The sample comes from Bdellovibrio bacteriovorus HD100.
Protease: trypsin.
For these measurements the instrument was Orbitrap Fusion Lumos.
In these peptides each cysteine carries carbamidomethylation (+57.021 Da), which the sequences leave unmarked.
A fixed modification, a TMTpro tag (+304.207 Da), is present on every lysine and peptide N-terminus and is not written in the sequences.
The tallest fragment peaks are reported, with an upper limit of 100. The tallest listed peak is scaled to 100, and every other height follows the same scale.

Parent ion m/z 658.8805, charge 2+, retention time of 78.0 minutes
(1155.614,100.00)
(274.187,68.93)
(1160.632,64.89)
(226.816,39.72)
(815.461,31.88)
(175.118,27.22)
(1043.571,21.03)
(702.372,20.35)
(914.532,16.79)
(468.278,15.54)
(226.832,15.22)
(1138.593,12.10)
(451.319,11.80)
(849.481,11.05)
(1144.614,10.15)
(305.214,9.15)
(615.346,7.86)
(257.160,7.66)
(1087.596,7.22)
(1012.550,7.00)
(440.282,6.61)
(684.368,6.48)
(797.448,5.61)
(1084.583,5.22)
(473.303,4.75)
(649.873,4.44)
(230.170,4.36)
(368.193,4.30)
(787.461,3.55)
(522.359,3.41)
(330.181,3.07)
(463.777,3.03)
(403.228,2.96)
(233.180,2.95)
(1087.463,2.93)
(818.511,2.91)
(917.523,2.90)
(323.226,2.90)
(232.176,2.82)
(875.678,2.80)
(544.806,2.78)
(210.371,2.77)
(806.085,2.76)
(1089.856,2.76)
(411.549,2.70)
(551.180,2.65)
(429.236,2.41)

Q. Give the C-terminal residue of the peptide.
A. The residue is arginine (R).

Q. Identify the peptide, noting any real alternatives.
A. YFSLVEVR
Posterior probability: 0.99

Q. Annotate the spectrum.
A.
y1: 175.118
y2-NH3: 257.160
y2: 274.187
tag ion: 305.214
y3: 403.228
internal-SLVE: 429.236
a1: 440.282
b1: 468.278
b2: 615.346
parent-H2O++: 649.873
b3-H2O: 684.368
b3: 702.372
a4: 787.461
b4-H2O: 797.448
b4: 815.461
y7: 849.481
b5: 914.532
b6: 1043.571

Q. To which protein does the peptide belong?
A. Pseudouridine synthase Rlu family protein (Bd1323, Q6MND5), residues 145 to 152.